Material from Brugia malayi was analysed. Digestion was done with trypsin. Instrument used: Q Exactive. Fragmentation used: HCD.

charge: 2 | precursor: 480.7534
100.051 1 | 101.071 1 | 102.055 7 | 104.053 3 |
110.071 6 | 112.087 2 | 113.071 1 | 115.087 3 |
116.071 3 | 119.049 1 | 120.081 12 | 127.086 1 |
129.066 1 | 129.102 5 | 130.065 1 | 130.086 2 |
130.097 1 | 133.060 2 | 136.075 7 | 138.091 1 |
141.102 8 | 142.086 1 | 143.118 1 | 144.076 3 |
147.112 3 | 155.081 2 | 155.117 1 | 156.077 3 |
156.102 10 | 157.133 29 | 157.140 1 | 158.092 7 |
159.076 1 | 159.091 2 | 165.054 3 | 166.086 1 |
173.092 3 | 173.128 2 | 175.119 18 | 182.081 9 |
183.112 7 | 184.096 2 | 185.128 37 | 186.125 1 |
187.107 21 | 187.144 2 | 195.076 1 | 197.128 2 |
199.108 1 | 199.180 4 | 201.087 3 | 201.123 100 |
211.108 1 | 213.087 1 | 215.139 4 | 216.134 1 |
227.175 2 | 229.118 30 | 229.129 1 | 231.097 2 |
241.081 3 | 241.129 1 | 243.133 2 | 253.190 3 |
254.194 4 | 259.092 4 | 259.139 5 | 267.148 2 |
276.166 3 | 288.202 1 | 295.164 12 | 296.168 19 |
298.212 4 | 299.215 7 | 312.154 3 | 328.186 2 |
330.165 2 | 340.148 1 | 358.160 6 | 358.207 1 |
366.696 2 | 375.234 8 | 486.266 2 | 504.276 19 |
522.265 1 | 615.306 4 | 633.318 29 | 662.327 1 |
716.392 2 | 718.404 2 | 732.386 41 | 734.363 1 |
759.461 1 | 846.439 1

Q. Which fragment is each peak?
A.
175.119	y_1
276.166	y_2
375.234	y_3
504.276	y_4
633.318	y_5
732.386	y_6
366.696	y_6++
229.118	b_2
328.186	b_3
158.092	y_1-NH3
259.139	y_2-NH3
358.207	y_3-NH3
486.266	y_4-H2O
615.306	y_5-H2O
211.108	b_2-H2O
201.123	a_2
231.097	internal EE-CO
241.081	internal EE-H2O
259.092	internal EE
312.154	internal EVT-H2O
330.165	internal EVT
340.148	internal VEE-H2O
358.160	internal VEE
102.055	immonium E
112.087	immonium R-NH3

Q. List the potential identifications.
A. DIVEEVTR
ID confidence: 99%
Other possibilities: none

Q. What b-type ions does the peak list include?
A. b2 and b3.

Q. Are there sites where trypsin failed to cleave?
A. None present.

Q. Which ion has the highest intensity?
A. The peak at m/z 201.123 is the ion a_2, which here means the first 2 residues (DI), charge 1+, minus CO.